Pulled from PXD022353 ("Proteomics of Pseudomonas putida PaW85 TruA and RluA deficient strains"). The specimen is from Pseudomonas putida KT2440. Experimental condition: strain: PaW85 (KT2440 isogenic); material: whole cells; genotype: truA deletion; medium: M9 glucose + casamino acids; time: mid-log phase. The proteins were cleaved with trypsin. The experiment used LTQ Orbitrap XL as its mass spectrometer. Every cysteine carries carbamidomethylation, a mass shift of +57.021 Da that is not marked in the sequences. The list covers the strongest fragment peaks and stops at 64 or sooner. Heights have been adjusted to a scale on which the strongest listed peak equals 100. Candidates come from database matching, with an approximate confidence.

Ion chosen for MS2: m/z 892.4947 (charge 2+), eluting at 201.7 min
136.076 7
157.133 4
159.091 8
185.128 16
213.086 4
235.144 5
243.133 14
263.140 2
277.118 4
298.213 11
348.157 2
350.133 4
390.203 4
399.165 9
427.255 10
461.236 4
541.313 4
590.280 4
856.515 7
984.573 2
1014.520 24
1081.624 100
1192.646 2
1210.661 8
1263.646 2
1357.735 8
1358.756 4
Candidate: ALLEFEPGAGPLIETVK
Posterior probability: 0.90
Modified residues: none
Mass error: -1.1 ppm
Species: Pseudomonas putida
Neutral mass: 1782.975 Da
Order not shown by the fragments: A1-L2, G8-A9, G10-K17
Assigned peaks:
136.076 7 ?
157.133 4 a2
159.091 8 ?
185.128 16 b2
213.086 4 ?
235.144 5 ?
243.133 14 internal LE
263.140 2 ?
277.118 4 internal EF
298.213 11 b3
348.157 2 ?
350.133 4 ?
390.203 4 internal LEF
399.165 9 ?
427.255 10 b4
461.236 4 ?
541.313 4 y11 2+
590.280 4 ?
856.515 7 y8
984.573 2 y10
1014.520 24 ?
1081.624 100 y11
1192.646 2 y12-H2O
1210.661 8 y12
1263.646 2 ?
1357.735 8 y13
1358.756 4 ?